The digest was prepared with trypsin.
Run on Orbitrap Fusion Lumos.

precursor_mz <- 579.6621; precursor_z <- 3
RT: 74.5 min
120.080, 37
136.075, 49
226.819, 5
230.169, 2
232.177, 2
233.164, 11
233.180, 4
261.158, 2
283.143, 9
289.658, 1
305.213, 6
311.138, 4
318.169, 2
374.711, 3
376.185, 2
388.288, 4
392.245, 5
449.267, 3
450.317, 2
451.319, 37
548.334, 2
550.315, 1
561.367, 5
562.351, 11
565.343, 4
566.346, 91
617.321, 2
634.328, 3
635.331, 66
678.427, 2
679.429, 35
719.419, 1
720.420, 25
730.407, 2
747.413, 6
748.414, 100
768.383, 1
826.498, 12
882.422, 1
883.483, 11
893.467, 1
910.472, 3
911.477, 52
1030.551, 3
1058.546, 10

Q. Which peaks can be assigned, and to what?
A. 748.414 is b5; 566.346 is y2; 635.331 is b4; 911.477 is b6; 136.075 is immonium Y; 120.080 is immonium F; 451.319 is y1; 679.429 is y3; 720.420 is a5; 826.498 is y4; 883.483 is a6; 233.164 is int(FI-CO); 1058.546 is b7; 283.143 is int(YF-CO); 305.213 is tag ion; 392.245 is b1; 311.138 is int(YF); 449.267 is b2; 1030.551 is a7; 548.334 is y2-H2O; 261.158 is int(FI); 730.407 is b5-H2O; 376.185 is int(FID); 617.321 is b4-H2O; 550.315 is a3; 893.467 is b6-H2O

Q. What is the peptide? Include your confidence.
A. {"(tmtpro)-SGEGLYFIDK(tmtpro)": "99%"}

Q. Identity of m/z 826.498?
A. m/z 826.498 is labelled y4, which refers to the last 4 residues (FIDK), charge 1+.